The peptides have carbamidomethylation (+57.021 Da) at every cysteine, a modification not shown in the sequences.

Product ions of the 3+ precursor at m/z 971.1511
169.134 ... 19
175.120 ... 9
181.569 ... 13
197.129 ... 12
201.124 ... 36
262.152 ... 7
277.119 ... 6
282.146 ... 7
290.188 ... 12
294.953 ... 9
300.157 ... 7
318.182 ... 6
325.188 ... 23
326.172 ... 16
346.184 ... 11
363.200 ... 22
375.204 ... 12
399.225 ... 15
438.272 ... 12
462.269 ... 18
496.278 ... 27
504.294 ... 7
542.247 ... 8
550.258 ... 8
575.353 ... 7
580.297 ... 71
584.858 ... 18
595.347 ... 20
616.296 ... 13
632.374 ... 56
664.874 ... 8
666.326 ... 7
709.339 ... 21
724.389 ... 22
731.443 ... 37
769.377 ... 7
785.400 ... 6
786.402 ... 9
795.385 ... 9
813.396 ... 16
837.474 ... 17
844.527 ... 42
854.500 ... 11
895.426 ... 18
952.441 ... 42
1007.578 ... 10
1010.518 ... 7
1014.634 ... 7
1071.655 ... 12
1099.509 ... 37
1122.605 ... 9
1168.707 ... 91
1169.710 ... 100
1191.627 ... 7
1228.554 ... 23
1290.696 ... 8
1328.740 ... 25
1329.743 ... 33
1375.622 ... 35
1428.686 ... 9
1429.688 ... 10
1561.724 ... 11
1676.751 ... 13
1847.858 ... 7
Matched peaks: 175.120 y1 +R, 346.184 y3 +GN, 580.297 y5 +PH, 709.339 y6 +E, 895.426 y7 +W, 952.441 y8 +G, 1099.509 y9 +F, 550.258 y9(2+), 1228.554 y10 +E, 1375.622 y11 +F, 1561.724 y13 +SV, 1676.751 y14 +D, 326.172 b3 +DIP, 724.389 b6 +VEK[+42.0106], 201.124 a2, 399.225 int(VEK[+42.0106]), 496.278 int(PVEK[+42.0106]), 595.347 int(PVEK[+42.0106]V)
Possible identities:
* DIPVEK[+42.0106]VELK[+42.0106]DSVFEFGWEPHGNR - 85%
Modified residues: acetylation on K6 and acetylation on K10 | Monoisotopic mass: 2910.4188 Da | Precursor mass error: +4.3 ppm

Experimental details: Source species: Saccharomyces cerevisiae. Sample details: material: cells; medium: medium lacking leucine and uracil. Proteins were cut into peptides with trypsin. Acquisition: HCD on Orbitrap Eclipse.